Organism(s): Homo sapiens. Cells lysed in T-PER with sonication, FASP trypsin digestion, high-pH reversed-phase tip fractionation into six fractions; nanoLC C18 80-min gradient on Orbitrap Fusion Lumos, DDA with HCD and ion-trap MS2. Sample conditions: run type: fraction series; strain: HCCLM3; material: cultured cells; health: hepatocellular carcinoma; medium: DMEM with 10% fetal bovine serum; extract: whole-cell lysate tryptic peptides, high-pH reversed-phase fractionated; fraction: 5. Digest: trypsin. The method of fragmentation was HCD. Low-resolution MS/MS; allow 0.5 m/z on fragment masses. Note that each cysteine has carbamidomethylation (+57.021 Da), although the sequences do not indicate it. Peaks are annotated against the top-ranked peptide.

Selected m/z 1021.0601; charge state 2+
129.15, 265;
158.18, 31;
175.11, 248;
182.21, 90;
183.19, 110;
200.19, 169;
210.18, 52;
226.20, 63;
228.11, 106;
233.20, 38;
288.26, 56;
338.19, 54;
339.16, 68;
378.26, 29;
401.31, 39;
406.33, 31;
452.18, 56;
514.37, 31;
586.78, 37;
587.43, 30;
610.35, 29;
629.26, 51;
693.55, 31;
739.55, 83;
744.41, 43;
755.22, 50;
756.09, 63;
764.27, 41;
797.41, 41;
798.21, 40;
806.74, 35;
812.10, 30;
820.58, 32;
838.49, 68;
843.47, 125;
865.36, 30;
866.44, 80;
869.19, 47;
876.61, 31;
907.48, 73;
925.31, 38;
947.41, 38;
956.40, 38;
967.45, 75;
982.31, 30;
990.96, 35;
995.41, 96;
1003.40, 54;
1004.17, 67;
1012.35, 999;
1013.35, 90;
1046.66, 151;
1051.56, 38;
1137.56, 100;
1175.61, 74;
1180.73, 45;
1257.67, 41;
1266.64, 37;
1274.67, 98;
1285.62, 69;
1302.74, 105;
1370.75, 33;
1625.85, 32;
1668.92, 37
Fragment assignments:
- 1012.35: p-H2O++
- 175.11: y1+
- 200.19: a2+
- 1046.66: y9+
- 843.47: y14++
- 228.11: b2+
- 1302.74: b11+
- 1137.56: a10+
- 1274.67: a11+
- 995.41: b8+
- 739.55: y6+
- 866.44: b7+
- 967.45: a8+
- 1175.61: y10+
- 907.48: y15++
- 1285.62: b11-NH3+
- 838.49: a7+
- 339.16: b3-NH3+
- 288.26: y2+
- 338.19: b3-H2O+
- 210.18: b2-H2O+
- 401.31: y3+
- 1668.92: y14-NH3+
- 514.37: y4+
- 876.61: y7+
- 158.18: y1-NH3+
Sequence: QVKPYVEEGLHPQIIIR with a sodium ion in place of a proton (+21.982 Da) (unlocalised)
P(correct): 0.90
Next best: none in contention
From protein: T-complex protein 1 subunit eta (CCT7, Q99832); Protein positions: 107-123; Organism: Homo sapiens; Observed mass: 2040.106 Da